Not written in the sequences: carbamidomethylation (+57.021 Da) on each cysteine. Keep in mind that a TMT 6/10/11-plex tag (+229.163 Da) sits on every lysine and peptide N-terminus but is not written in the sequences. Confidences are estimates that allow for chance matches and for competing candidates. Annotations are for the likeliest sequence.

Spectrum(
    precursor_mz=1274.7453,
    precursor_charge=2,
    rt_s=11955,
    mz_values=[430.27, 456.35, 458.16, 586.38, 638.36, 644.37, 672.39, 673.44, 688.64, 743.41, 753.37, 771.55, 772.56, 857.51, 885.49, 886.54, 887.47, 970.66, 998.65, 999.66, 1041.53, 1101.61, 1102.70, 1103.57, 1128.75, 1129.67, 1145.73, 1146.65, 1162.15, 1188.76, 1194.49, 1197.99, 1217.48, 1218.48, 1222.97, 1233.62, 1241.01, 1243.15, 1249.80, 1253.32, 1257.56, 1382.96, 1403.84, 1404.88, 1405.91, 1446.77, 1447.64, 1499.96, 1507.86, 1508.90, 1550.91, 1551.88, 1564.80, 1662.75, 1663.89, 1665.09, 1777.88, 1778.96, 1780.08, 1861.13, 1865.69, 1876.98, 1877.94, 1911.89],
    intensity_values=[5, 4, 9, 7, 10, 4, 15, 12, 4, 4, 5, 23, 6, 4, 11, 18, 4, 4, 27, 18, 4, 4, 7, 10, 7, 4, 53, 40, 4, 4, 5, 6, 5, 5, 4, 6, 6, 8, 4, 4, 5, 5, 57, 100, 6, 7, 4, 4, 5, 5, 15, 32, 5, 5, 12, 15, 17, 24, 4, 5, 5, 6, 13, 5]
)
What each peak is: 644.37 is a4; 672.39 is b4; 688.64 is y4; 753.37 is b5-18; 771.55 is b5; 772.56 is b5+i; 857.51 is a6; 885.49 is b6; 970.66 is a7; 998.65 is b7; 999.66 is b7+i; 1128.75 is b8-17; 1129.67 is b8-17+i; 1145.73 is b8; 1146.65 is b8+i; 1403.84 is y10; 1499.96 is b11; 1550.91 is y11; 1663.89 is y12; 1665.09 is y12+i; 1777.88 is y13; 1861.13 is b14; 1876.98 is y14
Leading candidate: SLLEVNLFPQETLFLQAK
Conf.: 99%
Elemental formula: C114[13C]8H196N24[15N]2O32; Monoisotopic mass: 2547.4718 Da; Precursor mass error: +1.7 ppm; Matched intensity: 48%; Source protein: FAS-associated factor 1 (Faf1, P54731); Residues: 631-648; Species: Mus musculus; Precursor neutral mass: 2547.476 Da

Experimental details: Organism(s): Mus musculus. Biotinylated probe pulldowns from NIH3T3 cell lysates; on-bead reduction, alkylation and trypsin digestion; C18 stage-tip desalting; TMT6/TMT10 labelling or label-free; Orbitrap Eclipse with real-time search and Q Exactive HF. Enzyme used for proteolysis: trypsin. Fragmented by CID. The fragment scans are low resolution (about ±0.5 m/z).